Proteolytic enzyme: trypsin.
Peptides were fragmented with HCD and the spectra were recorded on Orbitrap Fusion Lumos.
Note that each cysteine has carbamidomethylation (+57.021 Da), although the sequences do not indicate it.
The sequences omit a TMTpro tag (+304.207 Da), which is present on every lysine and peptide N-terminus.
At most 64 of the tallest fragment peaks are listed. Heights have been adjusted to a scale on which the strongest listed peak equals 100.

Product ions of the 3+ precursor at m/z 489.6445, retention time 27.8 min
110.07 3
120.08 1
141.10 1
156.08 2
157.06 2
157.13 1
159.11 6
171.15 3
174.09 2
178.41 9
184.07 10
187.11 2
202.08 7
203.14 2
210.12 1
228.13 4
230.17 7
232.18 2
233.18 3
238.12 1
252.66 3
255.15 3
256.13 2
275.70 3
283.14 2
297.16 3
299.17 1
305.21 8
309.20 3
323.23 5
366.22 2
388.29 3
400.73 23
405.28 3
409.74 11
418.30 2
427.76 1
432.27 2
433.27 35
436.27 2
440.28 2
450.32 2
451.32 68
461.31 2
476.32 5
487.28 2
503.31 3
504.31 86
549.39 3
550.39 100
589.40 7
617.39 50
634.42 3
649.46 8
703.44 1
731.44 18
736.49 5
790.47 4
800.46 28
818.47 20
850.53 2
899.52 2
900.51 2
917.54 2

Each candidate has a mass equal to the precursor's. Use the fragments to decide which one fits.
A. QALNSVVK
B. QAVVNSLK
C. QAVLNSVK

The answer is A. A count of matched b and y ions gives 12 for A, 3 for B and 6 for C.

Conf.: confident, 99%
Annotation: y(2) (550.39), b(2) (504.31), y(1) (451.32), b(3) (617.39), b(1) (433.27), b(5)-H2O (800.46), b(5) (818.47), b(4) (731.44), internal NS-H2O (184.07), y(3) (649.46), intact tag (305.21), internal NS (202.08), a(3) (589.40), internal SV-CO (159.11), y(4) (736.49), a(2) (476.32), internal LN (228.13), a(5) (790.47), y(2)++ (275.70), a(1) (405.28), b(6) (917.54), y(5) (850.53), b(2)-NH3 (487.28), internal NS-CO (174.09), b(6)-NH3 (900.51), b(6)-H2O (899.52), internal SV (187.11), internal ALN (299.17), a(4) (703.44)